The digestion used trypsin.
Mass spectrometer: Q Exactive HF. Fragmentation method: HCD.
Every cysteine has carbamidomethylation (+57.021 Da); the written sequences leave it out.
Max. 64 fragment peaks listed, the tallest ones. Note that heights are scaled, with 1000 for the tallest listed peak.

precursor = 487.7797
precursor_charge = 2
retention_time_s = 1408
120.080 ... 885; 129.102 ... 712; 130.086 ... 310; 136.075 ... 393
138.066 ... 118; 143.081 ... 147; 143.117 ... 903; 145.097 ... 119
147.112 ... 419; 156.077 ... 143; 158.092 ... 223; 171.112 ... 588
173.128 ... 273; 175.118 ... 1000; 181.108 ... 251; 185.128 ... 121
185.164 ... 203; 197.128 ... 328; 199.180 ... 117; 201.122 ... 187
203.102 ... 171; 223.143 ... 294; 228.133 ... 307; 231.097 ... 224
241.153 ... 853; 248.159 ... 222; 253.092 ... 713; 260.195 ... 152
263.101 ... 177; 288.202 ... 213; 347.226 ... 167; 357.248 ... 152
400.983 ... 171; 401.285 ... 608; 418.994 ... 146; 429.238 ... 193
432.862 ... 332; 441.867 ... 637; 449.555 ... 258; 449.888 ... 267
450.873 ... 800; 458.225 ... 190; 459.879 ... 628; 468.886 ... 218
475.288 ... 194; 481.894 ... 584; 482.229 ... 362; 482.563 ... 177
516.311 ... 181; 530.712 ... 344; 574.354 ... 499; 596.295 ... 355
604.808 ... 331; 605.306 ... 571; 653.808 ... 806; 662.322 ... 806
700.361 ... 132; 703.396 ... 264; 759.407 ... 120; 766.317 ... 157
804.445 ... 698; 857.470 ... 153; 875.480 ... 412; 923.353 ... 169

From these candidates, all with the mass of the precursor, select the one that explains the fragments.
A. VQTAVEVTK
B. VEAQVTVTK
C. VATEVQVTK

C = VATEVQVTK.

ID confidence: high
Interpreted peaks: 147.112 y1 +K, 248.159 y2 +T, 347.226 y3 +V, 475.288 y4 +Q, 574.354 y5 +V, 703.396 y6 +E, 804.445 y7 +T, 875.480 y8 +A, 171.112 b2 +VA, 129.102 y1-H2O, 130.086 y1-NH3, 857.470 y8-H2O, 429.238 y8-H2O²⁺, 143.117 a2, 458.225 internal-TEVQ